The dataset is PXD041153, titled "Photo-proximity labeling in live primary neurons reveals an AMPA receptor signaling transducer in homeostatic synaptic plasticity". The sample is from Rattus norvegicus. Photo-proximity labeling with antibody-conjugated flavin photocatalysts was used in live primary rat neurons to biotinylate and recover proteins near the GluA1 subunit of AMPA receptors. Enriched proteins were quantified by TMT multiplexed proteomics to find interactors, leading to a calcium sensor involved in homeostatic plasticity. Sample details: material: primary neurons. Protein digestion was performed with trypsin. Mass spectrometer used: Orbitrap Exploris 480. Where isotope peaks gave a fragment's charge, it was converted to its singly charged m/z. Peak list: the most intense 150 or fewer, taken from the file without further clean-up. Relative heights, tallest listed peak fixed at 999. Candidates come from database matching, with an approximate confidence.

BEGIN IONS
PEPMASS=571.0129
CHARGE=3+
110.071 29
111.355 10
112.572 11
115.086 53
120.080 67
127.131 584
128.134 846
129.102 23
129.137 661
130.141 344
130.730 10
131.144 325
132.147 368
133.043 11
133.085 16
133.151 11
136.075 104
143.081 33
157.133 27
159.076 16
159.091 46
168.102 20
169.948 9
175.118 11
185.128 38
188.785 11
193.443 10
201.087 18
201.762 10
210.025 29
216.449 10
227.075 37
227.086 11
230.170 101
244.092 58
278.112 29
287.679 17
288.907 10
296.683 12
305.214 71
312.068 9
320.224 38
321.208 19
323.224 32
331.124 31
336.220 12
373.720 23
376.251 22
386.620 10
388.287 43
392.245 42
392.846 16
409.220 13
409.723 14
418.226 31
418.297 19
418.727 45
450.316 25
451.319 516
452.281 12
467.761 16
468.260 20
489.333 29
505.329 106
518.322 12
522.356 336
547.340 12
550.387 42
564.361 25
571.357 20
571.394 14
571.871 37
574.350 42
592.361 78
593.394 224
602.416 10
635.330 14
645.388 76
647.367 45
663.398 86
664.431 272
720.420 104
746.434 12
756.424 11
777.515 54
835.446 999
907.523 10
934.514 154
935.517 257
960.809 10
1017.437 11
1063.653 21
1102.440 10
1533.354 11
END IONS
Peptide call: [+304.2071]-SISAGDVIAAAK[+304.2071]
Est. probability: 0.99
Runners-up: none found
Mods: a TMTpro tag on the N-terminus and a TMTpro tag on K12; Formula: C63[13C]14H133N15[15N]4O23; Theoretical neutral mass: 1710.0173 Da; Precursor error: -0.2 ppm; Share of listed intensity explained: 80%; Bond coverage: 11 of 11; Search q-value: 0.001; Source protein: Dihydropyrimidinase-related protein 5 (Dpysl5, Q9JHU0); Residues: 250-261; Protein's organism: Rattus norvegicus; Specificity: one end was not made by the enzyme
Peak annotations:
451.319: y1 +K[+304.2071]
522.356: y2 +A
593.394: y3 +A
664.431: y4 +A
777.515: y5 +I
392.245: b1 +[+304.2071]-S
505.329: b2 +I
592.361: b3 +S
663.398: b4 +A
720.420: b5 +G
835.446: b6 +D
934.514: b7 +V
574.350: b3-H2O
645.388: b4-H2O
564.361: a3
115.086: internal AA-CO
143.081: internal AA
157.133: internal IA-CO
159.076: internal SA
185.128: internal IA
244.092: internal AGD
331.124: internal SAGD
305.214: tag ion
127.131: reporter
128.134: reporter
129.137: reporter
130.141: reporter
131.144: reporter
132.147: reporter
133.151: reporter